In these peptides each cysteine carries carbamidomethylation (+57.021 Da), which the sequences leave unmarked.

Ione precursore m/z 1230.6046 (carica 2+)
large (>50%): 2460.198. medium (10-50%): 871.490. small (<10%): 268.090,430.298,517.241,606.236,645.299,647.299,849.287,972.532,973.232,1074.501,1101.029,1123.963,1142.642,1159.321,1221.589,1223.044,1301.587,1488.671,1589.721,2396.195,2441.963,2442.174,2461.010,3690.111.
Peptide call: M[Oxidation]IQQQGEECVVGITPSADAIIGK (90%)
Intensity explained: 82%
Residues whose order the peaks leave open: M1-Q4, G6-V11, G12-I13, P15-A19, I20-K23
Interpreted peaks:
m/z 430.298: y4
m/z 517.241: b4
m/z 645.299: b5
m/z 871.490: y9
m/z 972.532: y10
m/z 1142.642: y12
m/z 1221.589: parent-H2O^2
m/z 1488.671: b13
m/z 1589.721: b14
m/z 2460.198: parent

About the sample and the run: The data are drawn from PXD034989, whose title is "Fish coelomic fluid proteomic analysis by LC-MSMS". Digest: trypsin. For these measurements the instrument was timsTOF Pro.